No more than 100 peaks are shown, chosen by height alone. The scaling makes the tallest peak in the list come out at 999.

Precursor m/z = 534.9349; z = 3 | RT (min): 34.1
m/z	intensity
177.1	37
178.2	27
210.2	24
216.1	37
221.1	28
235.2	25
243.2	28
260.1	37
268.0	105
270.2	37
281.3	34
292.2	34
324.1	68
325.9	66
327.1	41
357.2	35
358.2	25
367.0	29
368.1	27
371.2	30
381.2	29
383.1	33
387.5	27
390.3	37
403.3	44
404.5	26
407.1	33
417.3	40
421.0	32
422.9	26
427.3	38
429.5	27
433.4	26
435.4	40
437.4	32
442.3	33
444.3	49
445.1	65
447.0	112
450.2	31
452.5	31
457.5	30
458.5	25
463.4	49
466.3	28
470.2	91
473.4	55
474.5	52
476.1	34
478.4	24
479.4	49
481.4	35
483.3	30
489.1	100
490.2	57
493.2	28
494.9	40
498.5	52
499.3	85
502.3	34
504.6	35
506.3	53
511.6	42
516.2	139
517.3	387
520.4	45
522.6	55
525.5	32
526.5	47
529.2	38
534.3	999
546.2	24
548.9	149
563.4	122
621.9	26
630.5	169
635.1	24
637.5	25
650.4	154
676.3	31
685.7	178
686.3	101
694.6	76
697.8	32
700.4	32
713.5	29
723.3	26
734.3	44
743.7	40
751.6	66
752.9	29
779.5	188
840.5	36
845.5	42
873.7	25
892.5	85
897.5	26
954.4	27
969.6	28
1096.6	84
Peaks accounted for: y3 +YRK = 466.3, y4 +P = 563.4, y5 +S = 650.4, y5(2+) = 325.9, y6 +E = 779.5, y6(2+) = 390.3, y7 +L = 892.5, y7(2+) = 447.0, y8(2+) +F = 520.4, y9 +G = 1096.6, y9(2+) = 548.9, y10(2+) +Y = 630.5, y11(2+) +Q = 694.6, y12(2+) +N = 751.6, b2 +TN = 216.1, y6-H2O(2+) = 381.2, b5-H2O = 546.2, prec-H2O(3+) = 529.2
Top hit: TNQYGFLESPYRK
Conf.: almost certain
Modified residues: none | Molecular formula: C73H107N19O22 | Precursor error: -0.6 ppm | Intensity explained: 24% | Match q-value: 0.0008

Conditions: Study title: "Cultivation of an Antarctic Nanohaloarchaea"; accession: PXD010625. The proteins had been digested by trypsin. MS used: Orbitrap Fusion Lumos. Fragments were measured at unit resolution, so match them within 0.5 m/z.